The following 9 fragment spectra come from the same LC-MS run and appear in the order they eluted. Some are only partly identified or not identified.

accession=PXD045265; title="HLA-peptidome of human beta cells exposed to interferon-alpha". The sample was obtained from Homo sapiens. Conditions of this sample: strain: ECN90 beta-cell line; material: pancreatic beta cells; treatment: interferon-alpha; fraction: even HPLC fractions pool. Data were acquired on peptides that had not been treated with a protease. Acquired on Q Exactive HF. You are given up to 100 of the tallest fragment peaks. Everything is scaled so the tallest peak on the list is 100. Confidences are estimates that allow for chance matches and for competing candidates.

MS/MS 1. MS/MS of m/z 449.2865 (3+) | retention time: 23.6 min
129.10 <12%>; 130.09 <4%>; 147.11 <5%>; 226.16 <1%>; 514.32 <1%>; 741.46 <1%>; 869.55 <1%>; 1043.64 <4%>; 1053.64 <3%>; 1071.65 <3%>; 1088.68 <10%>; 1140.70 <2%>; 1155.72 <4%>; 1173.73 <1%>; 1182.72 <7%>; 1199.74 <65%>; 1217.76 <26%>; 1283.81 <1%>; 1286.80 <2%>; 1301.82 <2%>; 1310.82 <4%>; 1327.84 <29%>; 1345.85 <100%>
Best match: RMALIRKTTKK, probable, 90%
Formula: C58H112N20O14S
Bonds covered: 4 of 10
Protein: Transcription initiation factor TFIID subunit 12 (TAF12, Q16514)
Position in protein: 151-161
Species: Homo sapiens
Observed mass: 1344.838 Da
Annotated peaks: {"y1-H2O": 129.10, "y1-NH3": 130.09, "y1": 147.11, "b6": 741.46, "b7": 869.55, "b9-H2O": 1053.64, "b9": 1071.65, "b10-NH3": 1182.72, "b10": 1199.74, "parent": 1345.85}

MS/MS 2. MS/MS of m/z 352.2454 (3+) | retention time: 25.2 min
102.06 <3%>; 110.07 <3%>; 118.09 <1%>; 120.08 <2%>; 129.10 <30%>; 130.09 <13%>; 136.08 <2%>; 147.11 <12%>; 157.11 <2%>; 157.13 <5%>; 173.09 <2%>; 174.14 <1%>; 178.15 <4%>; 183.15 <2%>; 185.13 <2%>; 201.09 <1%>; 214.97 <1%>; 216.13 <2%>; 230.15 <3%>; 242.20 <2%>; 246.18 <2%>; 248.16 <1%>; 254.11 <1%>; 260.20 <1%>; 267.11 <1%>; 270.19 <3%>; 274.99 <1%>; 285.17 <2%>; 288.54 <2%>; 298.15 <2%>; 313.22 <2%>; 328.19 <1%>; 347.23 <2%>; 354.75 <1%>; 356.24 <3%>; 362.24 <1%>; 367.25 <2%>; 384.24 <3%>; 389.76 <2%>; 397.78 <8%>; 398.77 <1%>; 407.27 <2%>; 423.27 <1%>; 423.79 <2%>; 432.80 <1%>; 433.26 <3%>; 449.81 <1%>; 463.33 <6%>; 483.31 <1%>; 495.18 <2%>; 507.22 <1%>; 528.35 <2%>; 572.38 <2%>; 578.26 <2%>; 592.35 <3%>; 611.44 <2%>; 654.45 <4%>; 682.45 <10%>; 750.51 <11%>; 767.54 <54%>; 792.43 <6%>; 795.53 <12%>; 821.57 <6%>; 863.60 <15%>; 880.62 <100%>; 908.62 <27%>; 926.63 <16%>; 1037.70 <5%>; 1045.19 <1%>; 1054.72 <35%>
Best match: unidentified
Observed mass: 1053.714 Da

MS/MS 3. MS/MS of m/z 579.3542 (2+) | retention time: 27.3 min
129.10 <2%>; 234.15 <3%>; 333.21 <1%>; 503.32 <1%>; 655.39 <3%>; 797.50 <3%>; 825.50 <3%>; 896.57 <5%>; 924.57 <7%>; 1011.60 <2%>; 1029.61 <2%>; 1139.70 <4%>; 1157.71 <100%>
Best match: RLAKADGIVSK, probable, 90%
Formula: C50H92N16O15
Bonds covered: 4 of 10
Protein: Small ribosomal subunit protein eS21 (RPS21, P63220)
Position in protein: 71-81
Species: Homo sapiens
Observed mass: 1156.694 Da
Annotated peaks: {"y1-H2O": 129.10, "y2": 234.15, "y3": 333.21, "y5": 503.32, "b6": 655.39, "a8": 797.50, "b8": 825.50, "a9": 896.57, "b9": 924.57, "b10": 1011.60, "parent": 1157.71}

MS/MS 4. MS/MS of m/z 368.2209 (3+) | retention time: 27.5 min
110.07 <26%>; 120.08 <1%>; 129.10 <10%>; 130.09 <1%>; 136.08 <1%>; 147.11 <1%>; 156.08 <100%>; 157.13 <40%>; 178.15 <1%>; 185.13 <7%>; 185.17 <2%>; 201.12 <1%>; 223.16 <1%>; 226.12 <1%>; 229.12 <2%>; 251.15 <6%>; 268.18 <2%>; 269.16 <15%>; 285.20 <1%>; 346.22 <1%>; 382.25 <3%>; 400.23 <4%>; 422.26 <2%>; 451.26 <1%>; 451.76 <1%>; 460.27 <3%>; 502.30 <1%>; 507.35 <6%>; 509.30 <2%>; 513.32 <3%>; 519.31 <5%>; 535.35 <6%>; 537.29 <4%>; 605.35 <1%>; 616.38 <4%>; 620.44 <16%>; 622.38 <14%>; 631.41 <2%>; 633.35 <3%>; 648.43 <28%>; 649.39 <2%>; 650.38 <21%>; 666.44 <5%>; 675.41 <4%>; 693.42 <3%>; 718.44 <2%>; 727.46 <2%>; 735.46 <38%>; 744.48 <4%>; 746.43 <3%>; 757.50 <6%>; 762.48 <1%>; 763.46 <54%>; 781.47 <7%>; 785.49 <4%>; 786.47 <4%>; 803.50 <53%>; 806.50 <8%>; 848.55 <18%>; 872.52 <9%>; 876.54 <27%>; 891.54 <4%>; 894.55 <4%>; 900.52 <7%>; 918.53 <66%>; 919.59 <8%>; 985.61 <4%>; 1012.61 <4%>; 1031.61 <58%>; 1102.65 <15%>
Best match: ALDKRHLLH, secure, 99%
Formula: C49H83N17O12
Bonds covered: 8 of 8
Protein: Amyloid protein-binding protein 2 (APPBP2, Q92624)
Position in protein: 72-80
Species: Homo sapiens
Observed mass: 1101.641 Da
Annotated peaks: {"immonium H": 110.07, "y1": 156.08, "a2": 157.13, "b2": 185.13, "internal-LD-CO": 201.12, "internal-LD": 229.12, "y2-H2O": 251.15, "y2": 269.16, "internal-KR": 285.20, "y3": 382.25, "internal-DKR": 400.23, "internal-KRH": 422.26, "y7-NH3++": 451.26, "internal-LDKR": 513.32, "y4": 519.31, "internal-KRHL": 535.35, "internal-DKRH": 537.29, "y5": 675.41, "y6-NH3": 786.47, "y6": 803.50, "y7-H2O": 900.52, "y7": 918.53, "y8": 1031.61, "parent": 1102.65}

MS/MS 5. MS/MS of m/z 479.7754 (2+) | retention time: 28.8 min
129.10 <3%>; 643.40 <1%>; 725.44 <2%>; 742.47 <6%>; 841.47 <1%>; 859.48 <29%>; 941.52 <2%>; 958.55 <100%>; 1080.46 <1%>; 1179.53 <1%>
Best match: SEQRAIRV, probable, 90%
Formula: C39H71N15O13
Bonds covered: 2 of 7
Protein: Syntaxin-18 (STX18, Q9P2W9)
Position in protein: 150-157
Species: Homo sapiens
Observed mass: 957.536 Da
Annotated peaks: {"y6-NH3": 725.44, "y6": 742.47, "b7": 841.47, "parent": 958.55}

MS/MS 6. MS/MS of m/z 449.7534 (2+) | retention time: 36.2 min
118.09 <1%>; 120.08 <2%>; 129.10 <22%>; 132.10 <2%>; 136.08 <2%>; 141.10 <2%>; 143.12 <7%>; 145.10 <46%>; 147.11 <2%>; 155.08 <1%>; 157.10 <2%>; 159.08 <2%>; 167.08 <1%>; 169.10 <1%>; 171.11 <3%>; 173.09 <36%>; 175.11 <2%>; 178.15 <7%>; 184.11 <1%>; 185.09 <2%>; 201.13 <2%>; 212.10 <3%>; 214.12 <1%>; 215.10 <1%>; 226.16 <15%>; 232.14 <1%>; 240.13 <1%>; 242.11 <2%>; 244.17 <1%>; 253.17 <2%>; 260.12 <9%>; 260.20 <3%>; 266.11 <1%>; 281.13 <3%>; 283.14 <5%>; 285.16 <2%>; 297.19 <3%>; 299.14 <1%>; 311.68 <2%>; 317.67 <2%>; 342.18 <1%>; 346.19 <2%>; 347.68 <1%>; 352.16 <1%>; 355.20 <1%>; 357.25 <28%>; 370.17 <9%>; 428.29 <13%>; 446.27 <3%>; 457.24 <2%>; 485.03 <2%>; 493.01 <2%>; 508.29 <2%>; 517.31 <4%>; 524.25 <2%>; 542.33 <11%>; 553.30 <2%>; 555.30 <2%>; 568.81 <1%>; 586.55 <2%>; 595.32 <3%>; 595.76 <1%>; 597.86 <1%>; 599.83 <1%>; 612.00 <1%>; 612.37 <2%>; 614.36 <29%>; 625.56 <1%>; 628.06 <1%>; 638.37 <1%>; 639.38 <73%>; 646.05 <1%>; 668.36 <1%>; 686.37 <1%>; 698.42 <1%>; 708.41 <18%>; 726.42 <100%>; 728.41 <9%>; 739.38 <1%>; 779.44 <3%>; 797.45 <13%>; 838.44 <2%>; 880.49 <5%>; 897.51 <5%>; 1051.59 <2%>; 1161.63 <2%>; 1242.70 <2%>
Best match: TASPNAPKL, secure, 99%
Formula: C39H67N11O13
Bonds covered: 8 of 8
Protein: Activin receptor type-1C (ACVR1C, Q8NER5)
Position in protein: 101-109
Species: Homo sapiens
Observed mass: 897.492 Da
Annotated peaks: {"y1": 132.10, "internal-AP-CO": 141.10, "a2": 145.10, "b2-H2O": 155.08, "internal-SP-CO": 157.10, "internal-AS": 159.08, "internal-SP-H2O": 167.08, "internal-AP": 169.10, "b2": 173.09, "internal-PN-CO": 184.11, "internal-SP": 185.09, "internal-PN": 212.10, "internal-PK": 226.16, "b3-H2O": 242.11, "b3": 260.12, "y2": 260.20, "internal-SPN-H2O": 281.13, "internal-PNA": 283.14, "internal-APK": 297.19, "internal-SPN": 299.14, "y6-NH3++": 311.68, "y7-NH3++": 355.20, "y3": 357.25, "internal-ASPN": 370.17, "y4": 428.29, "internal-PNAPK": 508.29, "b6-H2O": 524.25, "y5": 542.33, "y6": 639.38, "y7-H2O": 708.41, "y7": 726.42, "y8-H2O": 779.44, "y8": 797.45}

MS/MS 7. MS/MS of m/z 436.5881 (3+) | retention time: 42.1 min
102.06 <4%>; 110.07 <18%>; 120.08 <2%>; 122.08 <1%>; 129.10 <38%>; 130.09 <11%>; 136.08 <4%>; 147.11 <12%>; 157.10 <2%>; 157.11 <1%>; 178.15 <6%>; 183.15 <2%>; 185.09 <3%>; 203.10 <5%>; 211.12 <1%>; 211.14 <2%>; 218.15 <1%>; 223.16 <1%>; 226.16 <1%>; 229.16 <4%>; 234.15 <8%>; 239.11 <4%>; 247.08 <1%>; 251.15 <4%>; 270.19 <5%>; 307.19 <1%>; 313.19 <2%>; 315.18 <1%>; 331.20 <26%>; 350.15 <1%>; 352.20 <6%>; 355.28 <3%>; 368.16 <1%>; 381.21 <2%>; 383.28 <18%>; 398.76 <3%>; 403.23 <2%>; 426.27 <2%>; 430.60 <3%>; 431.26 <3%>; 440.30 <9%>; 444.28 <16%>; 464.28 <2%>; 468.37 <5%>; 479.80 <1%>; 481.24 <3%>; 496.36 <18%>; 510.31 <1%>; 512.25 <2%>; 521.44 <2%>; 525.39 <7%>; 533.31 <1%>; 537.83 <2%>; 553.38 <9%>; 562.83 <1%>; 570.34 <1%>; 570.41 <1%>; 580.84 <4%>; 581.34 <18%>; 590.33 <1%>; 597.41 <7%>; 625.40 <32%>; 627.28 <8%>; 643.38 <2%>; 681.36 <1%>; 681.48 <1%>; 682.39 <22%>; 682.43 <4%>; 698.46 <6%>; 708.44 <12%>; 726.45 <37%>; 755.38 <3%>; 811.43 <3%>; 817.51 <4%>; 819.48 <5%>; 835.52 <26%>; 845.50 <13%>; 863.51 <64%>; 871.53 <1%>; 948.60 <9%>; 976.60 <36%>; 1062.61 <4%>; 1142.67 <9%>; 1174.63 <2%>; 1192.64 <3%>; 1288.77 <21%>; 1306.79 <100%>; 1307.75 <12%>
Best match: RLIGIKDMYAK, probable, 90%
Formula: C59H102N16O15S
Bonds covered: 9 of 10
Protein: Small ribosomal subunit protein uS5m (MRPS5, P82675)
Position in protein: 325-335
Species: Homo sapiens
Observed mass: 1306.742 Da
Annotated peaks: {"y1-H2O": 129.10, "y1-NH3": 130.09, "immonium Y": 136.08, "y1": 147.11, "y2": 218.15, "b2": 270.19, "a3": 355.28, "y3": 381.21, "b3": 383.28, "b7++": 398.76, "b4": 440.30, "b8++": 464.28, "y4": 512.25, "a5": 525.39, "b5": 553.38, "y5": 627.28, "b6": 681.48, "y6": 755.38, "parent": 1307.75}
Probable co-eluting peptide: RLLLETHLPSK (3+), giving y2 234.15, y3 331.20, y4 444.28, b4 496.36, y5 581.34, b5 625.40, y6 682.39, b6 726.45, y7 811.43, b7 863.51, b8 976.60

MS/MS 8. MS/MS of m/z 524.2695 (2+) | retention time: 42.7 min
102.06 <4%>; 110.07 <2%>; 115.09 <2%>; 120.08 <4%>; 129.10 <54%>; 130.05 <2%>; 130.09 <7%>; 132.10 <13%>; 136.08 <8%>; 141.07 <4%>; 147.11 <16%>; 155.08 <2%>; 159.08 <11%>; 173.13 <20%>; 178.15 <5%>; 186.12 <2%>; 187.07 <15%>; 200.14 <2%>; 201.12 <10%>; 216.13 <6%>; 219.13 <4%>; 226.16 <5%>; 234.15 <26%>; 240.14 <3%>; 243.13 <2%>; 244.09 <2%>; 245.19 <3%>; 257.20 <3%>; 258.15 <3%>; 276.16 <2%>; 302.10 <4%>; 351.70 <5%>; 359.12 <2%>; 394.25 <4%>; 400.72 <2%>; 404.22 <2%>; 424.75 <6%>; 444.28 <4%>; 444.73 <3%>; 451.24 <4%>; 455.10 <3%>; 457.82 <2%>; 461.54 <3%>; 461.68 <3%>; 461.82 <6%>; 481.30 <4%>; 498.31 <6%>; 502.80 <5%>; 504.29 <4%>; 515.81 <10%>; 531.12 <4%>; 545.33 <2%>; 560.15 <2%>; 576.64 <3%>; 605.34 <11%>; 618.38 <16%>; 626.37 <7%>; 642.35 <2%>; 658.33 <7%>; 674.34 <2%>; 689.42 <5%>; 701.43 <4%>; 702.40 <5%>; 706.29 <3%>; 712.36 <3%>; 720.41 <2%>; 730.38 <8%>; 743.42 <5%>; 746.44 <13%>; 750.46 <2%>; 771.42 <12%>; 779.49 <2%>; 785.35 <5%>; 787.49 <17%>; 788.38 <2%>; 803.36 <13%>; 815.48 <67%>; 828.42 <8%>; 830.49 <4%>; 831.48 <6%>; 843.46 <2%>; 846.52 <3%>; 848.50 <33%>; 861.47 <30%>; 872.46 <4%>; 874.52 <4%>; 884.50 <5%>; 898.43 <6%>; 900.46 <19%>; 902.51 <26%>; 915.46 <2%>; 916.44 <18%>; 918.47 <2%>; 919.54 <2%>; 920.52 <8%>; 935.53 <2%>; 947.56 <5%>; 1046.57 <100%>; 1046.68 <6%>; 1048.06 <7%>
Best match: GEDGAGKTSLI, secure, 99%
Formula: C43H74N12O18
Bonds covered: 6 of 10
Protein: Cytoplasmic dynein 1 light intermediate chain 1 (DYNC1LI1, Q9Y6G9)
Position in protein: 74-84
Species: Homo sapiens
Observed mass: 1046.524 Da
Annotated peaks: {"immonium E": 102.06, "y1": 132.10, "a2": 159.08, "b2": 187.07, "y2": 245.19, "b3": 302.10, "b4": 359.12, "y6": 618.38, "y7": 689.42, "y8": 746.44, "b9-H2O": 785.35, "b9": 803.36, "y9-H2O": 843.46, "y9": 861.47, "b10-H2O": 898.43, "b10": 916.44}
Probable co-eluting peptide: SIFRTPISK (2+), giving y1 147.11, b2 201.12, y2 234.15, y4 444.28, b4 504.29, y5 545.33, b5 605.34, y6 701.43, b6 702.40, b7 815.48, y7 848.50, b8 902.51

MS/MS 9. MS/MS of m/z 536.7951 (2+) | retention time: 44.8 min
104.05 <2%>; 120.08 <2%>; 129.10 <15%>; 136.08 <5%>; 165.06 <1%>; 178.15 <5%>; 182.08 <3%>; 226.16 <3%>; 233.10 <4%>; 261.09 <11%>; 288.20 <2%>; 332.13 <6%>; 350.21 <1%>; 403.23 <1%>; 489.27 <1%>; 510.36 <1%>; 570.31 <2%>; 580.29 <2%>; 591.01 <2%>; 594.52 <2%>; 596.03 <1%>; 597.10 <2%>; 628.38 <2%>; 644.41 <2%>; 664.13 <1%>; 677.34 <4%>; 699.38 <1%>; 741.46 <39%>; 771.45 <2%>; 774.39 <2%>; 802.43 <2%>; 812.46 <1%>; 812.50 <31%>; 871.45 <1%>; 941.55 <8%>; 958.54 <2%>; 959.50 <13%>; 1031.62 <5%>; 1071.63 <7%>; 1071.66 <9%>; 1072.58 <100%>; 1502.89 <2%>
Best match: MEAPKIDRI, secure, 99%
Formula: C46H81N13O14S
Bonds covered: 6 of 8
Protein: Histone-lysine N-methyltransferase EHMT2 (EHMT2, Q96KQ7)
Position in protein: 430-438
Species: Homo sapiens
Observed mass: 1071.576 Da
Annotated peaks: {"immonium M": 104.05, "a2": 233.10, "b2": 261.09, "y2": 288.20, "b3": 332.13, "y3": 403.23, "y5": 644.41, "y6": 741.46, "y7": 812.50, "y8": 941.55, "parent": 1072.58}